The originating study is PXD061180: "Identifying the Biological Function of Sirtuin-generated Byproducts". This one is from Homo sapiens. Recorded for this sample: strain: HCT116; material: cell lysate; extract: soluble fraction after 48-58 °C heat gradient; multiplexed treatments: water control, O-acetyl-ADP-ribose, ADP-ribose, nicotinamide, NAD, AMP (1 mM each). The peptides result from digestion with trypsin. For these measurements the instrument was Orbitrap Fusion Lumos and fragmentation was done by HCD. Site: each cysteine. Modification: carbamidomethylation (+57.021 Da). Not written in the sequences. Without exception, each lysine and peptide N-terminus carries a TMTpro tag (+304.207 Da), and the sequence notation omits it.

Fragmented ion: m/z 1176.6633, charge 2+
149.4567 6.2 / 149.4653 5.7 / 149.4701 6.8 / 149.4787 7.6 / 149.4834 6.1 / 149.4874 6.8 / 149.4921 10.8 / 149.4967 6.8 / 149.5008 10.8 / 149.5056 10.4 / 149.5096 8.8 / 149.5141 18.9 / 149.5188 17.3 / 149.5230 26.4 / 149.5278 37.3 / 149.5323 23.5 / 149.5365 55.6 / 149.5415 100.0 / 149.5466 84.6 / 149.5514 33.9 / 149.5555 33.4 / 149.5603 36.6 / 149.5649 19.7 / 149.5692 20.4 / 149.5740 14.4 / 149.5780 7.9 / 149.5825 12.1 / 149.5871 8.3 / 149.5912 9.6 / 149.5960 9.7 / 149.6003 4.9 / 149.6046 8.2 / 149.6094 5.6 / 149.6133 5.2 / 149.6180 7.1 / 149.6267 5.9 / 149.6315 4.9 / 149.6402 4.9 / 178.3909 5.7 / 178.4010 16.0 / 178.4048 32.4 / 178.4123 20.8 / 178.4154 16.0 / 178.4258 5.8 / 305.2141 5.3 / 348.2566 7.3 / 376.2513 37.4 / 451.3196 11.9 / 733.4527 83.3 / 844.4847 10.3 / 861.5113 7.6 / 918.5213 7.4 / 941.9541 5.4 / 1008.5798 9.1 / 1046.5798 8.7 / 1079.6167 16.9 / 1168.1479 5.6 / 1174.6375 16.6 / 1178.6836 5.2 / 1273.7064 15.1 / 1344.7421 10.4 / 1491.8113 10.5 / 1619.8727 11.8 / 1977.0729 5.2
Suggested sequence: APSTSGLQQVAFQPGQK
Estimated confidence: 0.99
Mass error: +1.1 ppm
Matched intensity: 26%
Bonds covered: 9 of 16
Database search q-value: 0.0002
Protein match: Zinc finger protein 395 (ZNF395, Q9H8N7)
Protein positions: 64-80
Taxon: Homo sapiens
Observed mass: 2351.312 Da
Stretches of unproven order: P2-L7, P14-Q16
Ion assignments: 305.2141: intact tag, 348.2566: a1, 376.2513: b1, 451.3196: y1, 733.4527: y4, 844.4847: y5-NH3, 861.5113: y5, 918.5213: b7, 1008.5798: y6, 1046.5798: b8, 1079.6167: y7, 1168.1479: parent-NH3(2+), 1174.6375: b9, 1178.6836: y8, 1273.7064: b10, 1344.7421: b11, 1491.8113: b12, 1619.8727: b13, 1977.0729: y16